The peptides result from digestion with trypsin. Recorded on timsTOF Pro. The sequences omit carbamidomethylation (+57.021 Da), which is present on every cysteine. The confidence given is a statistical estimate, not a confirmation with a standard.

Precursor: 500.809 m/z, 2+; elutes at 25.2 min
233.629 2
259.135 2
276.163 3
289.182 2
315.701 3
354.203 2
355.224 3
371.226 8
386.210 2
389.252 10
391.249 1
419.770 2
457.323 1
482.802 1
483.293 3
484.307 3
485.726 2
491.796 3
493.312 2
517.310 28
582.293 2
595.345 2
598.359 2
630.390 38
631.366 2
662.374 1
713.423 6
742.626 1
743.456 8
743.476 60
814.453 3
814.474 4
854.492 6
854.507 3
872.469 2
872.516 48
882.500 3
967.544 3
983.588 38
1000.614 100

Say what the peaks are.
276.16	y2 +TR
389.25	y3 +L
517.31	y4 +Q
630.39	y5 +L
315.70	y5^2+
743.48	y6 +L
872.52	y7 +E
371.23	b3 +KEL
484.31	b4 +L
259.14	y2-NH3
854.51	y7-H2O
354.20	b3-NH3
595.35	b5-NH3
491.80	precursor-H2O^2+
1000.61	precursor

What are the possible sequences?
KELLQLTR (very high, 99%)

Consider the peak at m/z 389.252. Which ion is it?
The signal at m/z 389.252 corresponds to y3, namely the last 3 residues (LTR), charge 1+.

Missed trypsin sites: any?
1 (after K1).

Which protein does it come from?
Small ribosomal subunit protein uS2 (rpsB, B8GWS3), residues 133 to 140.

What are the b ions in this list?
b3 and b4.